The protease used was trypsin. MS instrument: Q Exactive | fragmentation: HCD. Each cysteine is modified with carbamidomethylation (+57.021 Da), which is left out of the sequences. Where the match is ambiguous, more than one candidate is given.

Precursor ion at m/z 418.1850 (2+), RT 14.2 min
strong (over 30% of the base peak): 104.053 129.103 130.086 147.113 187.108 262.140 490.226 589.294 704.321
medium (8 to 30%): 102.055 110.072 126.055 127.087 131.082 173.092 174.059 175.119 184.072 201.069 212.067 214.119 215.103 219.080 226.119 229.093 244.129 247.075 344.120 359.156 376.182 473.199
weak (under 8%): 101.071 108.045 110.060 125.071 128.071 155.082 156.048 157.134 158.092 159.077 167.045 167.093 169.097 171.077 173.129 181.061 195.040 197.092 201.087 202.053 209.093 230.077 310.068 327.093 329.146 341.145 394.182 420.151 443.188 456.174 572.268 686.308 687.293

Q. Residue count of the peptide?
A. Residues: 7.

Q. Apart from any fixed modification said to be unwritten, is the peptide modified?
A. No.

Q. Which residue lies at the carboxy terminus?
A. K (lysine).

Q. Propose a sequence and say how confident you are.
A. MDVNNDK
Certainty: high, 99%
Not ruled out: none

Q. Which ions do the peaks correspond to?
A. 147.113: y1, 262.140: y2, 376.182: y3, 490.226: y4, 589.294: y5, 704.321: y6, 247.075: b2, 129.103: y1-H2O, 130.086: y1-NH3, 244.129: y2-H2O, 359.156: y3-NH3, 473.199: y4-NH3, 572.268: y5-NH3, 686.308: y6-H2O, 687.293: y6-NH3, 219.080: a2, 187.108: internal DV-CO, 214.119: internal VN, 215.103: internal DV, 229.093: internal NN, 230.077: internal ND, 329.146: internal DVN, 344.120: internal NND, 443.188: internal DVNN, 104.053: immonium M

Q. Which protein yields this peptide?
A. BMA-NCS-2, isoform a (bma-ncs-2, A0A0K0J9L6), residues 157 to 163.